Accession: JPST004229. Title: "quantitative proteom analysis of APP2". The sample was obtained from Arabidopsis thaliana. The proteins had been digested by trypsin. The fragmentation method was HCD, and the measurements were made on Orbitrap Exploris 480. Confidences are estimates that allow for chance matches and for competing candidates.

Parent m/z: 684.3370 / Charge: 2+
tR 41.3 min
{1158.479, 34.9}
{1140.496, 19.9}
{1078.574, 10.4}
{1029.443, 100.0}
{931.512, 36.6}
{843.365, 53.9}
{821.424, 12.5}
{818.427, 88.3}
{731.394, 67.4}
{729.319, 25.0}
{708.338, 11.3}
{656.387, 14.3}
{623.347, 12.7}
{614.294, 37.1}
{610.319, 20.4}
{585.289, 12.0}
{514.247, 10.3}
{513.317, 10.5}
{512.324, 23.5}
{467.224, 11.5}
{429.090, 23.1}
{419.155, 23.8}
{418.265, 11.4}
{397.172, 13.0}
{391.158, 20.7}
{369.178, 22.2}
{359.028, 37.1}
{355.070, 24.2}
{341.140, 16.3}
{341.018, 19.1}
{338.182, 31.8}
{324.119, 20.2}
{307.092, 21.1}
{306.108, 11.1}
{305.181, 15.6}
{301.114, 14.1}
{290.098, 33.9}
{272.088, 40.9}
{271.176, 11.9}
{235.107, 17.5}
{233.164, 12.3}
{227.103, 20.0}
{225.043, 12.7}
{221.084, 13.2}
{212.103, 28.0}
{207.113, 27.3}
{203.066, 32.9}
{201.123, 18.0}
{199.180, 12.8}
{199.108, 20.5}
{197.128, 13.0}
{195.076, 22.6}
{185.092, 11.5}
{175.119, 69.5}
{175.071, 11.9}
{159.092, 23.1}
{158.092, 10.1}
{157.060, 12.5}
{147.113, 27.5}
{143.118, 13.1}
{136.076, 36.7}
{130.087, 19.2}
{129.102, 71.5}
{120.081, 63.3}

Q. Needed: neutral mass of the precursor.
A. (m/z − 1.00728) × 2 = 1366.659 Da.

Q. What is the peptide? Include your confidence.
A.
1. SDSFLSPSEIASK (confidence 0.99)

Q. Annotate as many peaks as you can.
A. 147.11 is y(1); 305.18 is y(3); 418.27 is y(4); 731.39 is y(7); 818.43 is y(8); 931.51 is y(9); 1078.57 is y(10); 203.07 is b(2); 290.10 is b(3); 129.10 is y(1)-H2O; 130.09 is y(1)-NH3; 272.09 is b(3)-H2O; 419.16 is b(4)-H2O; 175.07 is a(2); 585.29 is PSEIAS internal; 120.08 is F immonium
Probable second peptide in the scan: NPEWNDFEYR, charge 2, m/z 685.29; its peaks: 175.12 is y(1); 212.10 is b(2); 338.18 is y(2); 467.22 is y(3); 614.29 is y(4); 729.32 is y(5); 843.37 is y(6); 1029.44 is y(7); 1158.48 is y(8)